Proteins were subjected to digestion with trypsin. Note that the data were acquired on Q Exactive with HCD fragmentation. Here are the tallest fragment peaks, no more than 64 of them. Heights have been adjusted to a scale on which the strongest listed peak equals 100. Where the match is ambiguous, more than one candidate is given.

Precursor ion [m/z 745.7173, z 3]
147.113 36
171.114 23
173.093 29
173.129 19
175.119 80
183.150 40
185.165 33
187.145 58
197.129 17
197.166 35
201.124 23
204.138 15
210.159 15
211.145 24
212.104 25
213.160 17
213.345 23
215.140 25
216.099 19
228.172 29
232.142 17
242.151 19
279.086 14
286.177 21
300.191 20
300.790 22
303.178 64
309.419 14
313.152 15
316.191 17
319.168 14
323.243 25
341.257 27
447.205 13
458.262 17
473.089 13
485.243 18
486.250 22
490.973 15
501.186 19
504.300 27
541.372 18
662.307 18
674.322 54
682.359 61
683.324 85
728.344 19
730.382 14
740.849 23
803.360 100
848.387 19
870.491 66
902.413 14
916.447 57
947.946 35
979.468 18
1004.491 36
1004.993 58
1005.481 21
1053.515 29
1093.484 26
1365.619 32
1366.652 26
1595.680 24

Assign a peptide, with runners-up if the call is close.
KVLSLVDDPTNHIENQEQR - 0.99

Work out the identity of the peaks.
y_1 (175.119); y_2 (303.178); y_5 (674.322); y_6 (803.360); y_7 (916.447); y_8 (1053.515); y_11^2 (683.324); y_12^2 (740.849); y_13 (1595.680); y_16^2 (947.946); y_17^2 (1004.491); b_2 (228.172); b_3 (341.257); b_5 (541.372); b_8 (870.491); b_2-H2O (210.159); b_2-NH3 (211.145); b_3-H2O (323.243); internal-LS-CO (173.129); internal-VL-CO (185.165); internal-LS (201.124); internal-VL (213.160); internal-TN (216.099); internal-VLS (300.191); internal-PTN (313.152); y_17^2 M+1 (1004.993)

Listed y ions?
y1, y2, y5, y6, y7, y8, y11, y12, y13, y16 and y17.

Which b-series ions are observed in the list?
b2, b3, b5 and b8.

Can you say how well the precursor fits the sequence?
theoretical_mz=745.7170; error=+0.4 ppm.

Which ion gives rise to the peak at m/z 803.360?
m/z 803.360 = y_6; the last 6 residues (ENQEQR), charge 1+.